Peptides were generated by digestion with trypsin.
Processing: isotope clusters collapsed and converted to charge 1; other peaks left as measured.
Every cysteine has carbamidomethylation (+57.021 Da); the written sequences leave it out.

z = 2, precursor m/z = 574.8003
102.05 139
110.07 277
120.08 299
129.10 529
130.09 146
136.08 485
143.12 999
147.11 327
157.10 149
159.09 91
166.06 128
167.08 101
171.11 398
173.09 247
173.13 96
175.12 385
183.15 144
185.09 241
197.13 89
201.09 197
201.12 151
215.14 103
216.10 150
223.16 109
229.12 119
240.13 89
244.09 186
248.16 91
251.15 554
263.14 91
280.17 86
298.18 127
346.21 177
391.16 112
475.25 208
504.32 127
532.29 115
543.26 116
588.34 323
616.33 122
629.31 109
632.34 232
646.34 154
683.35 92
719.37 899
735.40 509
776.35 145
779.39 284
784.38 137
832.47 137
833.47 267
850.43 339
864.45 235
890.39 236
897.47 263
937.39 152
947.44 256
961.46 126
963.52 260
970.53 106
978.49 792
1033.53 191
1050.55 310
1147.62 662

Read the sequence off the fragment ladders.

With a charge of 2+, the precursor at m/z 574.8003 amounts to 1147.586 Da as a neutral molecule.

With water plus a proton (19.018) as the starting point, the y ladder from the C-terminus reads:
y1 147.11: +128.09 = K
y3 346.21: +199.10 = possibly A + Q
y4 475.25: +129.04 = E
y5 588.34: +113.09 = L/I
y6 735.40: +147.06 = F
y7 864.45: +129.05 = E
y8 978.49: +114.04 = N
Subtract the last y ion from the whole peptide (MH+): 170.10 = possibly A + V, or G + L/I

That gives [gap 170.10]NEFLE[gap 199.10]K; these steps do not settle the rest. Read L as L or I.

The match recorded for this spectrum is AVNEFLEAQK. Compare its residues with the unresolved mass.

The gap of 170.10 is AV, calculated 170.106.
The gap of 199.10 is AQ, calculated 199.096.
Whole peptide: calculated 1147.587 Da, measured 1147.586.

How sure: secure
Peak annotations: 143.12 is a2; 978.49 is y8; 129.10 is y1-H2O; 735.40 is y6; 171.11 is b2; 147.11 is y1; 588.34 is y5; 120.08 is immonium F; 864.45 is y7; 475.25 is y4; 346.21 is y3; 130.09 is y1-NH3; 102.05 is immonium E; 961.46 is y8-NH3; 391.16 is internal NEF